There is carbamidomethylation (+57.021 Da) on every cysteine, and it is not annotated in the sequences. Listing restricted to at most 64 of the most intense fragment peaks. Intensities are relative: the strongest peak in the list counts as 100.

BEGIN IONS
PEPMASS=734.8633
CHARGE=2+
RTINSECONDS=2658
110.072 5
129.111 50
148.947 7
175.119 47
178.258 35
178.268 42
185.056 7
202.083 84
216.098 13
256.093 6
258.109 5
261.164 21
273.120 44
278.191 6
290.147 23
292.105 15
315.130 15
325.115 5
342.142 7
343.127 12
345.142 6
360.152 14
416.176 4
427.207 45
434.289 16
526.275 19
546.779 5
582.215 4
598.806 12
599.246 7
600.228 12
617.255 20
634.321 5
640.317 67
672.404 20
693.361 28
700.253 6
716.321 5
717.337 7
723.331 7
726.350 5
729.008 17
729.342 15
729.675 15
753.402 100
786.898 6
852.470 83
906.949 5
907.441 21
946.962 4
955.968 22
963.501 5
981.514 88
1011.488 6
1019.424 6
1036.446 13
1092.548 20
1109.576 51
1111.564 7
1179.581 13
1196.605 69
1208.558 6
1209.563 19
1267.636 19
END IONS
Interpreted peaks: [(175.119, "y1"), (290.147, "y2"), (427.207, "y3"), (526.275, "y4"), (640.317, "y5"), (753.402, "y6"), (852.470, "y7"), (981.514, "y8"), (1109.576, "y9"), (1196.605, "y10"), (598.806, "y10^2+"), (1267.636, "y11"), (634.321, "y11^2+"), (202.083, "b2"), (273.120, "b3"), (360.152, "b4"), (617.255, "b6"), (716.321, "b7"), (1179.581, "b11"), (963.501, "y8-H2O"), (1092.548, "y9-NH3"), (546.779, "y9-NH3^2+"), (185.056, "b2-NH3"), (256.093, "b3-NH3"), (342.142, "b4-H2O"), (343.127, "b4-NH3"), (599.246, "b6-H2O"), (600.228, "b6-NH3"), (726.350, "p-NH3^2+"), (216.098, "internal SQ"), (258.109, "internal QE"), (345.142, "internal SQE"), (416.176, "internal ASQE"), (110.072, "imm H")]
Peptide: SNASQEVINVHDR
Confidence in the match: 99%
Other candidates: -
Theoretical neutral mass: 1467.7066 Da
Cleavages seen: 11 of 12
From protein: Parvulin-like PPIase (ppiD1, Q2K881)
Taxon: Rhizobium etli
Precursor neutral mass: 1467.712 Da
Termini: one end was not made by the enzyme
Order not fixed by the main ion series: S1-N2

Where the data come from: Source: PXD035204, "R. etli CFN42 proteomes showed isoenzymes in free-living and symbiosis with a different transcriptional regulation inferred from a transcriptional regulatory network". In terms of species, the sample is from Rhizobium etli CFN 42. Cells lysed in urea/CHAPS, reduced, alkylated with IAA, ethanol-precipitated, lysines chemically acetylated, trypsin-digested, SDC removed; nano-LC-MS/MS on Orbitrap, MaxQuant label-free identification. Sample details: strain: CFN42; material: free-living cells; setting: free-living culture; time: 6 h growth; medium: minimal medium with ammonium chloride and succinate. Cleaved with trypsin. The mass spectrometer used was LTQ, with HCD as the fragmentation method.